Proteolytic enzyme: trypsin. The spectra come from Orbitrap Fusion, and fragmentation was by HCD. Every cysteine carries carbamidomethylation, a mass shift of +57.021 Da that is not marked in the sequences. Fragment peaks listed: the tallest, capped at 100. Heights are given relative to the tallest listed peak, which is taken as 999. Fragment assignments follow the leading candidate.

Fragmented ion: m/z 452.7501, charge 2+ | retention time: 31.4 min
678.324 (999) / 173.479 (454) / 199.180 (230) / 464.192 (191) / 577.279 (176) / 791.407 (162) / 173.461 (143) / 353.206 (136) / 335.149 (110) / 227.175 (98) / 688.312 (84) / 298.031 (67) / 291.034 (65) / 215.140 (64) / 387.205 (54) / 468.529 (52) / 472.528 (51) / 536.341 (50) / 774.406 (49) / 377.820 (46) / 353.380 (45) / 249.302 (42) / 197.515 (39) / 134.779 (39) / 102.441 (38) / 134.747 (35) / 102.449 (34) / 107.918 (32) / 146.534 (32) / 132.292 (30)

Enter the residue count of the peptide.
7 residues long.

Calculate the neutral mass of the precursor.
903.486 Da, where the mass equals 2 times (m/z − 1.00728).

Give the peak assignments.
y2 +CR = 335.149; y3 +E = 464.192; y4 +L = 577.279; y5 +T = 678.324; y6 +L = 791.407; b2 +LL = 227.175; y6-H2O²⁺ = 387.205; a2 = 199.180; internal LT = 215.140

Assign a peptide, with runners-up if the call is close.
- LLTLECR - 99%

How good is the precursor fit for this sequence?
Taking 452.7497 as the calculated m/z, the error equals +0.9 ppm.

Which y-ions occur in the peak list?
y2, y3, y4, y5 and y6.

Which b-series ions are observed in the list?
b2.